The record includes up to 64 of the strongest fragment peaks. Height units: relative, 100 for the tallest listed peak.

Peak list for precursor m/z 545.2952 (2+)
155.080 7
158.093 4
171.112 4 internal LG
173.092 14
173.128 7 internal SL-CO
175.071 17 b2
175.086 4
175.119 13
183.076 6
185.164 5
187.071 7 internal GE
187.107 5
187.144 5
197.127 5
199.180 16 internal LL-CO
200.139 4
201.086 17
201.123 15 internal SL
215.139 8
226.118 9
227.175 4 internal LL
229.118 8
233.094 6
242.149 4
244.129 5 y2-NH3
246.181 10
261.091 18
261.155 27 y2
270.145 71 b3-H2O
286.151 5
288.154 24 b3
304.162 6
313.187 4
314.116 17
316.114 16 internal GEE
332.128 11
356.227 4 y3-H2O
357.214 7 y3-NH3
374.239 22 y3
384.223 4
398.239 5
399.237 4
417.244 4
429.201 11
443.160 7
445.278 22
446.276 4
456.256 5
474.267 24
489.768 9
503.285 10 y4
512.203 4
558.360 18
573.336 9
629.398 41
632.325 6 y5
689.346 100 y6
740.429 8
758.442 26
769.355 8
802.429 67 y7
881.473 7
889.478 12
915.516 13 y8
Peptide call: SSLLGEEINK (almost certain)
Modifications: none | Formula: C46H80N12O18 | Error: +4.1 ppm | Species: Aquifex aeolicus | Observed mass: 1088.576 Da | Peptide ends: one end was not made by the enzyme | Order taken from the database: N9-K10

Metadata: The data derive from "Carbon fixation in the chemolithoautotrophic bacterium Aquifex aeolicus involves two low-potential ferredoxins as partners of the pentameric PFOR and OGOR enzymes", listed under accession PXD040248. Organism: Aquifex aeolicus. Proteolysis: trypsin. These are HCD spectra acquired on Q Exactive.